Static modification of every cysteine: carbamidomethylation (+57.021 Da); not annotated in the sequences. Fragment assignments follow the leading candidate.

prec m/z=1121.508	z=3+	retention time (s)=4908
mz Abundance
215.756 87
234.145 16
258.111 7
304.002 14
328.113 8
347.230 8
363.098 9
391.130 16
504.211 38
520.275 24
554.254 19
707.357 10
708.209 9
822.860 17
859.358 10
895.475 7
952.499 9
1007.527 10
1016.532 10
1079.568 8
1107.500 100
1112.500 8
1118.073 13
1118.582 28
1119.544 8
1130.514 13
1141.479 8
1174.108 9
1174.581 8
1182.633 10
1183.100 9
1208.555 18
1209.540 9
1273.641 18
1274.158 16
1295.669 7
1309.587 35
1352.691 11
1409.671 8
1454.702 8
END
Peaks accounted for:
* 1107.500 = y10
* 554.254 = y10++
* 1208.555 = y11
* 1309.587 = y12
* 391.130 = b3
* 504.211 = b4
* 859.358 = b7
* 1130.514 = b10
* 1112.500 = b10-H2O
Best hit: M(+15.99)QDLPEESALEQQEYFVTTPGTEMSETQK (90%)
Mods: oxidation on M1; Calculated mass: 3361.4854 Da; Share of listed intensity explained: 38%; Bond coverage: 7 of 28; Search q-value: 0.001

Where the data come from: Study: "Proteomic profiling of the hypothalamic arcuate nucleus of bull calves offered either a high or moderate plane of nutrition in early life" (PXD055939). In terms of species, the sample is from Bos taurus. The sample: material: hypothalamic arcuate nucleus. The protease used was trypsin. Spectra from Q Exactive HF, fragmentation method HCD.